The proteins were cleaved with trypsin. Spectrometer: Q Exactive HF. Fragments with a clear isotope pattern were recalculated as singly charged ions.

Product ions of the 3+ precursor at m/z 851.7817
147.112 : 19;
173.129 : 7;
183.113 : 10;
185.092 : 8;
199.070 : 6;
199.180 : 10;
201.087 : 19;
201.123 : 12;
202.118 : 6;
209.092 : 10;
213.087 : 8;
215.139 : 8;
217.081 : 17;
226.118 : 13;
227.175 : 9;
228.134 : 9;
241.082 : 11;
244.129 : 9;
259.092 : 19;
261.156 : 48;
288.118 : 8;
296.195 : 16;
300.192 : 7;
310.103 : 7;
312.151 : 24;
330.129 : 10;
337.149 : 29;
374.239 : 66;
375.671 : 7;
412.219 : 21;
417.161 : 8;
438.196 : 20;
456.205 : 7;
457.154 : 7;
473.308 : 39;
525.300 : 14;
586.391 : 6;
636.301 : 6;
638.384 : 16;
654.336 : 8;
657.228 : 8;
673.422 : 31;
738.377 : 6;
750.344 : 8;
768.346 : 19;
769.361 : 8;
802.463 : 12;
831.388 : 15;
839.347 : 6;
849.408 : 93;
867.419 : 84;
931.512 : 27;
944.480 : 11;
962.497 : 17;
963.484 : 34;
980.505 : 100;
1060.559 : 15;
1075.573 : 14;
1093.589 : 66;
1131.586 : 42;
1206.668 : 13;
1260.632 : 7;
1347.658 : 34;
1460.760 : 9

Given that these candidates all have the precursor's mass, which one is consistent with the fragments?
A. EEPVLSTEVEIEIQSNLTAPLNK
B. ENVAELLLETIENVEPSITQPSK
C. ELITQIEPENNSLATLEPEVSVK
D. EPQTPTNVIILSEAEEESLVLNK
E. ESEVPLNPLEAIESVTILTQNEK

Answer: D (EPQTPTNVIILSEAEEESLVLNK). b and y ions matched in the spectrum: 4 for A, 1 for B, 1 for C, 19 for D and 3 for E.

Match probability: 0.99
Explained peaks:
980.505 b9
849.408 b8-H2O
867.419 b8
1093.589 b10
374.239 y3
261.156 y2
1131.586 y10
473.308 y4
963.484 b9-NH3
1347.658 y12
673.422 y6
337.149 b3-H2O
931.512 y8
412.219 internal-PTNV
438.196 b4-H2O
147.112 y1
768.346 b7
201.087 internal-EA
259.092 internal-EE
217.081 internal-SE
962.497 b9-H2O
638.384 internal-PTNVII
1060.559 y9
1075.573 b10-H2O
525.300 internal-PTNVI
226.118 internal-PQ
1206.668 b11
201.123 internal-LS
802.463 y7
241.082 internal-EE-H2O
199.180 internal-II-CO
209.092 b2-H2O
330.129 internal-EAE
183.113 internal-LS-H2O
1460.760 y13
244.129 y2-NH3
227.175 internal-II
228.134 internal-LN
417.161 internal-SEAE
750.344 b7-H2O
288.118 internal-SEA
1260.632 y11
456.205 b4
300.192 internal-SLV
173.129 internal-LS-CO
586.391 y5
636.301 b6-H2O
199.070 internal-SE-H2O